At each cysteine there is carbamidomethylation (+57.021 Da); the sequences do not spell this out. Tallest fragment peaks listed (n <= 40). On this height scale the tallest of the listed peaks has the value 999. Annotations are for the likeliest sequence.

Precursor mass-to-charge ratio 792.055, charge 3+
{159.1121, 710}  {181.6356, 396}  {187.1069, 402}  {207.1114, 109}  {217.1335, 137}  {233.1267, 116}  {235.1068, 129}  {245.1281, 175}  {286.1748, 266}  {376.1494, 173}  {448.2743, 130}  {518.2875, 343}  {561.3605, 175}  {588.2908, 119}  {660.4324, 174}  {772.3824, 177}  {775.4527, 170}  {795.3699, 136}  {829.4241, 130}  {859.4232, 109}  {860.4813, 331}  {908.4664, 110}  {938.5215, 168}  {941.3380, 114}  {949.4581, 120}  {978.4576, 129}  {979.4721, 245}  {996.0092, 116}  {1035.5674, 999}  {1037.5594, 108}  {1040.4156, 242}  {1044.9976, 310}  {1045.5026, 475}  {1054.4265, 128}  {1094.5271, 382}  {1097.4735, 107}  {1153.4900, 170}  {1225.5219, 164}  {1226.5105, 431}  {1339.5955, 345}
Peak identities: 159.1121 (a2), 187.1069 (b2), 286.1748 (b3), 376.1494 (int. PYD), 448.2743 (y4), 518.2875 (y9++), 561.3605 (y5), 660.4324 (y6), 775.4527 (y7), 829.4241 (y14++), 938.5215 (y8), 979.4721 (y17++), 1035.5674 (y9), 1044.9976 (y18++), 1045.5026 (y18++ isotope), 1094.5271 (y19++), 1097.4735 (b10), 1226.5105 (b11), 1339.5955 (b12)
Best candidate: SVVMANDHDQELPYDVITSLK 0.99
Formula: C103H164N26O36S; Theoretical neutral mass: 2373.1522 Da; Intensity explained: 65%; Bond coverage: 12 of 20; From protein: Coatomer subunit delta (RET2, P43621); Measured neutral mass: 2373.143 Da; Peptide ends: one end was not made by the enzyme; Residues the ladder does not order: S1-V2, A5-D7, H8-Q10, T18-K21

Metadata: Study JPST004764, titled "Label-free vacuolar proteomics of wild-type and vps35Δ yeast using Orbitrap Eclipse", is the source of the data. Sample origin: Saccharomyces cerevisiae. Conditions of this sample: strain: BY4741; material: isolated vacuoles; genotype: vps35 deletion; time: stationary phase. Enzyme used for proteolysis: trypsin. The mass spectrometer used was Orbitrap Eclipse, with HCD as the fragmentation method.